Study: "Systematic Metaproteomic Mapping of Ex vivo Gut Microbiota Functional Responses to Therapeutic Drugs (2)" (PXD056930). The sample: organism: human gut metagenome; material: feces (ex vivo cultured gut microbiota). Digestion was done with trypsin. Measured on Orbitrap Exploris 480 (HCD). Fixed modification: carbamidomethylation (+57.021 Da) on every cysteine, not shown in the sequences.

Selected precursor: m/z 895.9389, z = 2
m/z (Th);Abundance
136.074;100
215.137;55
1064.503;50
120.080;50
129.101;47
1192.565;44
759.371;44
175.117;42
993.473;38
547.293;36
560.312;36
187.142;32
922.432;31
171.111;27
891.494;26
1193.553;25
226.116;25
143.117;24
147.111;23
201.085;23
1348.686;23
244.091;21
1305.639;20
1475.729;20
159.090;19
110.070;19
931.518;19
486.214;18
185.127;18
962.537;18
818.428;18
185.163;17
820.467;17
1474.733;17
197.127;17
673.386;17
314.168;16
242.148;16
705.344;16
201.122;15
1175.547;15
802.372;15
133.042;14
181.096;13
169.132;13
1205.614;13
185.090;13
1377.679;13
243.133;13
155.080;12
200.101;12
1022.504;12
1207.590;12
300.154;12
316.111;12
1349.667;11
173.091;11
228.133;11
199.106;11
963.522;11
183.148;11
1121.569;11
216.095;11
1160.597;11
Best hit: GIEDAIQAAYPDWSVR
Confidence in the match: weak
Not ruled out: GIEDALQAAYPDWSVR - weak
Observed mass: 1789.863 Da
Annotated peaks, assuming the first:
immonium Y 136.07
y9 1064.50
y10 1192.57
y6 759.37
y1 175.12
y8 993.47
y4 547.29
y7 922.43
b2 171.11
a2 143.12
y11 1305.64
immonium W 159.09
b5 486.21
y10-NH3 1175.55
y14-NH3++ 802.37
b3 300.15
internal-EDA 316.11